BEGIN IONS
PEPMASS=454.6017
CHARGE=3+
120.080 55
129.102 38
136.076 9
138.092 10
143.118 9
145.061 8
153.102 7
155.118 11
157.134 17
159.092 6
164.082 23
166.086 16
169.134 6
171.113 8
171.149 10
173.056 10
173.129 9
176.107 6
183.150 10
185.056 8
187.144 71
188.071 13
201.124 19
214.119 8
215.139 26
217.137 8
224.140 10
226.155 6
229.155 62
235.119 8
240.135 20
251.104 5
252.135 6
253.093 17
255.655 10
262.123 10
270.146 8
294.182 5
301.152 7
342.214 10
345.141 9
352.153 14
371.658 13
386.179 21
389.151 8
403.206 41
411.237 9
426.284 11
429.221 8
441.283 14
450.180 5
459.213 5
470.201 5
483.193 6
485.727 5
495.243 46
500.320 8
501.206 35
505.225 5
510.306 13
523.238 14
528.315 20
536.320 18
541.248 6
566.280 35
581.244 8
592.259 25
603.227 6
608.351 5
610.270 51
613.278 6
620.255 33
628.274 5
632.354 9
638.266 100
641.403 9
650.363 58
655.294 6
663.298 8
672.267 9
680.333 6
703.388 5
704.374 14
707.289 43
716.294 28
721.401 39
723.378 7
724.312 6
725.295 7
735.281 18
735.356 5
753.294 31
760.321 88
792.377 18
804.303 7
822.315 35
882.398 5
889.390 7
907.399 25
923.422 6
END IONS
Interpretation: KVNVSIANTRLF [0.99]
Calculated mass: 1360.7827 Da
Protein match: RRM domain-containing protein (hrpr-1, Q9NLD1)
Position in protein: 273-284
Neutral mass: 1360.783 Da
Ions assigned: 120.08: imm. F | 166.09: y1 | 255.66: b5-H2O²⁺ | 342.21: b3 | 441.28: b4 | 500.32: a5 | 510.31: b5-H2O | 528.32: b5 | 536.32: y4 | 608.35: y11-H2O²⁺ | 632.35: y5-H2O | 641.40: b6 | 650.36: y5 | 703.39: y6-H2O | 704.37: y6-NH3 | 721.40: y6

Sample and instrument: The biological source of the sample is Caenorhabditis elegans. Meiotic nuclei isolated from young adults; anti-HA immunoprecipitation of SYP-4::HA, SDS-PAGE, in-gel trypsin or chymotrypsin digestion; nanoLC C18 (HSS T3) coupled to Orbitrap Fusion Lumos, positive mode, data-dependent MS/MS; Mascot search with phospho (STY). Conditions of this sample: strain: syp-4::ha(ie29); gfp::cosa-1(meIs8); genotype: HA-tagged SYP-4, GFP-tagged COSA-1; material: meiotic nuclei from germline; time: young adult (48 hours after L1); medium: peptone-enriched nematode growth medium with E. coli OP50; treatment: bait: anti-HA antibody (SYP-4::HA); extract: anti-HA immunoprecipitation, in-gel digestion. The proteins had been digested by chymotrypsin.